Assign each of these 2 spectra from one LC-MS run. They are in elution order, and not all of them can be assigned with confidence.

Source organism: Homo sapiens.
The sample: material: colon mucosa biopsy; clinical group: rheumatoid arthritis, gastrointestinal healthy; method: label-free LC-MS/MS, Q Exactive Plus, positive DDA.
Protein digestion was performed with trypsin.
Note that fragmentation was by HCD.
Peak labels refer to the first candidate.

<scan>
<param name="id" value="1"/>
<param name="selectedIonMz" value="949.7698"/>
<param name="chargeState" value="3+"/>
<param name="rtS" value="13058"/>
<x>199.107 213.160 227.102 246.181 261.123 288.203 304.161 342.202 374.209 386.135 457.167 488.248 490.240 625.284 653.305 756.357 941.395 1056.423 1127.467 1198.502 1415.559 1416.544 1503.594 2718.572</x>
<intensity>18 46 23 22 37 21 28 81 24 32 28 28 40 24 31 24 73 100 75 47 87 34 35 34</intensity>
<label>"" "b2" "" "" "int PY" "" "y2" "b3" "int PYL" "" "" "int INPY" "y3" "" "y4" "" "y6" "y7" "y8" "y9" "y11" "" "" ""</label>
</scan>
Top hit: VIEINPYLLGTMSGC[Carbamidomethyl]AADC[Carbamidomethyl]QYWER selected as M+1 80%; alternatively VIEIN[Deamidated]PYLLGTMSGC[Carbamidomethyl]AADC[Carbamidomethyl]QYWER 10%

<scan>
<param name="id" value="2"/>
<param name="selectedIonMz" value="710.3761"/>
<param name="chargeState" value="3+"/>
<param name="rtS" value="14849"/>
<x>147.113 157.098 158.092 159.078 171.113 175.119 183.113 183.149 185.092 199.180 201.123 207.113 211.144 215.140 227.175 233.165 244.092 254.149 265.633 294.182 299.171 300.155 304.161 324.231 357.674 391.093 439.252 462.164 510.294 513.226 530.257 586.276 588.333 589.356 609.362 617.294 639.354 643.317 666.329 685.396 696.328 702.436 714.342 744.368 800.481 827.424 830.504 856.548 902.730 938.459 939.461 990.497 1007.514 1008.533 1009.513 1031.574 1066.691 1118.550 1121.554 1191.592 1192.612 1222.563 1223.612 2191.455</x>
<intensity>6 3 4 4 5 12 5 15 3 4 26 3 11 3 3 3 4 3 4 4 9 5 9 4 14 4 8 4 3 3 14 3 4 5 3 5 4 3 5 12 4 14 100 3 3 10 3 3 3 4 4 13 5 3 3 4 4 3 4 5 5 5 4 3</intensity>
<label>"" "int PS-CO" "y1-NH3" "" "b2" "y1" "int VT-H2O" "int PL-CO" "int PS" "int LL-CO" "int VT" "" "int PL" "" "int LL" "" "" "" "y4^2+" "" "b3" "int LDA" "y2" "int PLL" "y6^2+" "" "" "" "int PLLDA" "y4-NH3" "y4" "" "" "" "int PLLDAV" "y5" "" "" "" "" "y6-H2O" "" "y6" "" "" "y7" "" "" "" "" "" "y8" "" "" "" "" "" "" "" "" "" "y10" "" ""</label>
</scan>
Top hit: GIQPLLDAVTMYLPSPEER 90%